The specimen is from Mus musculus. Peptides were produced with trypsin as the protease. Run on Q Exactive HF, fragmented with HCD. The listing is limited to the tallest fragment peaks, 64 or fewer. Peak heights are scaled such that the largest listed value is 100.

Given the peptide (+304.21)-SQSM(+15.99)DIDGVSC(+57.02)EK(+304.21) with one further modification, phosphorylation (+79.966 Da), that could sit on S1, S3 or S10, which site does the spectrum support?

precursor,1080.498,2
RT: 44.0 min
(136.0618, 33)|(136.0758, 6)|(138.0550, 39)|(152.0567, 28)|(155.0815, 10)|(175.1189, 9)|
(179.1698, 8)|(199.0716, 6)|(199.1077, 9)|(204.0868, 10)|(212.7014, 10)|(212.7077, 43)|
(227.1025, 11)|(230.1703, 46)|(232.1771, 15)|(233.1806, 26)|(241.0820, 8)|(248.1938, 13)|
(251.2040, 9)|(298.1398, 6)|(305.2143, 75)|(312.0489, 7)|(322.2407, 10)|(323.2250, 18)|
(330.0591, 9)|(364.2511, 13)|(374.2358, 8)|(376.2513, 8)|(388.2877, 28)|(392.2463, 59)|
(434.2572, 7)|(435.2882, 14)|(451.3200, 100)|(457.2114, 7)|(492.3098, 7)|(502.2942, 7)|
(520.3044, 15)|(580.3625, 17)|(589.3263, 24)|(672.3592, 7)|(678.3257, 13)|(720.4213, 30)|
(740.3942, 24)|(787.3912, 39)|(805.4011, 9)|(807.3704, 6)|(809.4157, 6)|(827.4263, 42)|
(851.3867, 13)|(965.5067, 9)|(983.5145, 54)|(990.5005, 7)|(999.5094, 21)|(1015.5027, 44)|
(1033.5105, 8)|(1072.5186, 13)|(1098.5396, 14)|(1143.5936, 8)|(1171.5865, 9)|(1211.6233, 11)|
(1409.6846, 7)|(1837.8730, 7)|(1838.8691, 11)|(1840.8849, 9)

Localized to S3: (+304.21)-SQS(+79.97)M(+15.99)DIDGVSC(+57.02)EK(+304.21). Take b1 at 392.2463 and b2 at 520.3044: this evidence fits S3 and not S1. The ion evidence from y4 at 827.4263, y6 at 983.5145 and y7 at 1098.5396 matches a modified S3 and not a modification on S10.

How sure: 0.99
Peak labels: 305.2143 = cleaved tag, 364.2511 = a1, 392.2463 = b1, 451.3200 = y1, 492.3098 = a2, 502.2942 = b2-H2O, 520.3044 = b2, 580.3625 = y2, 589.3263 = b3-H3PO4, 740.3942 = y3, 809.4157 = y4-H2O, 827.4263 = y4, 851.3867 = b5-H3PO4, 965.5067 = y6-H2O, 983.5145 = y6, 1098.5396 = y7, 1211.6233 = y8, 1409.6846 = y10-CH4SO